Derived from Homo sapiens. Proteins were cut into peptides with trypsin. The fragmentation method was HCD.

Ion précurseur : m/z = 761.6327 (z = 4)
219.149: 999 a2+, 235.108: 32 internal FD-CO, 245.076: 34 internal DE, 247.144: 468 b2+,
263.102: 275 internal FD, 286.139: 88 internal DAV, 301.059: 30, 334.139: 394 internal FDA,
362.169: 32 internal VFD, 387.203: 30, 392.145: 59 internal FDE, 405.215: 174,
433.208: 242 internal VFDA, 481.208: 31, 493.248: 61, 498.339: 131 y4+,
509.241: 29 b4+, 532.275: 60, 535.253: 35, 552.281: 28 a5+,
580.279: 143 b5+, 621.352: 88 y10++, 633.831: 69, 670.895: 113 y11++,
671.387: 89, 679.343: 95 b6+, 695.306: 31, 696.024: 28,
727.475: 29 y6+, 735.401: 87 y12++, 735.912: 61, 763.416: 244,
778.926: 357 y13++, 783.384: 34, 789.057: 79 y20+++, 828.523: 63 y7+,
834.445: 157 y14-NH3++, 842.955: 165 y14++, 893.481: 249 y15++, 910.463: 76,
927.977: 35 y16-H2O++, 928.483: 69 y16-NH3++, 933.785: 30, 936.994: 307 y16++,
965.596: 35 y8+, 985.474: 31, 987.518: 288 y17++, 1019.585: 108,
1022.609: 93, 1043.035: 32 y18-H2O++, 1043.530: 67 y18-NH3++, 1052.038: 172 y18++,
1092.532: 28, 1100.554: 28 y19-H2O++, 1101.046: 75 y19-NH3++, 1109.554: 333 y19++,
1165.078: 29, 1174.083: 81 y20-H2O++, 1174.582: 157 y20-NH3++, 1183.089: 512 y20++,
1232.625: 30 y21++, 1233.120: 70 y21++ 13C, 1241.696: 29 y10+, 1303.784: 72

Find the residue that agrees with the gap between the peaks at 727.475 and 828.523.
The spacing comes out at 101.048. That corresponds to threonine (T), residue mass 101.048.

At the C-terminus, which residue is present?
Arginine, i.e. R.

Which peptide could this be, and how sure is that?
FVFDAVFDETSTQSEVFEHTTKPILR
Assignment confidence: 0.99
Close rivals: none in contention